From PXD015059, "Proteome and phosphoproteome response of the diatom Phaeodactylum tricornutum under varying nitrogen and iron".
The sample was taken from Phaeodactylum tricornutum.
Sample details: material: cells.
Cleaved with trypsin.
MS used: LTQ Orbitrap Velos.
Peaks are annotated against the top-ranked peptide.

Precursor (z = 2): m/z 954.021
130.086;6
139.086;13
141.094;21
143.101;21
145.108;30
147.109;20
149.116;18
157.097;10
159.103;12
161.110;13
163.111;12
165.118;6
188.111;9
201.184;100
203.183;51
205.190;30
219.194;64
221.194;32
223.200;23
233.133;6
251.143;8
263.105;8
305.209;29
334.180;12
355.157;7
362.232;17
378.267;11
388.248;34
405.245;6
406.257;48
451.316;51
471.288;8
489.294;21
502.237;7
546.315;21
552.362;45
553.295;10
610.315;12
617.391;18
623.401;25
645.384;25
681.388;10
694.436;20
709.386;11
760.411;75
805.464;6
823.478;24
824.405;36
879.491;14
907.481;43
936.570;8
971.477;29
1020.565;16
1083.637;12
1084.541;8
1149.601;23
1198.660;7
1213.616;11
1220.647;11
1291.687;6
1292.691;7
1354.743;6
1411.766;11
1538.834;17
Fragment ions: 305.209 [cleaved tag]; 378.267 [a1]; 406.257 [b1]; 451.316 [y1]; 489.294 [b2-CH4SO]; 546.315 [b3-CH4SO]; 552.362 [y2]; 553.295 [b2]; 610.315 [b3]; 623.401 [y3]; 645.384 [b4-CH4SO]; 681.388 [a4]; 694.436 [y4]; 709.386 [b4]; 760.411 [b5-CH4SO]; 805.464 [y5-H2O]; 823.478 [y5]; 824.405 [b5]; 907.481 [b6-CH4SO]; 936.570 [y6]; 971.477 [b6]; 1020.565 [b7-CH4SO]; 1083.637 [y7]; 1149.601 [b8-CH4SO]; 1198.660 [y8]; 1213.616 [b8]; 1220.647 [b9-CH4SO]; 1291.687 [b10-CH4SO]; 1292.691 [b10-CH4SO iso1]; 1354.743 [y10]
Proposed peptide: [iTRAQ8plex]-TM[Oxidation]GVDFIEAATK[iTRAQ8plex]
Confidence: 99%
Chemical formula: C70[13C]14H139N19[15N]2O26S | Monoisotopic mass: 1906.0331 Da | Intensity explained: 49% | Source protein: Carbamoyl phosphate synthase arginine-specific large chain (PHATRDRAFT_24195, B7GEG8) | Precursor neutral mass: 1906.027 Da | Order not fixed by the main ion series: none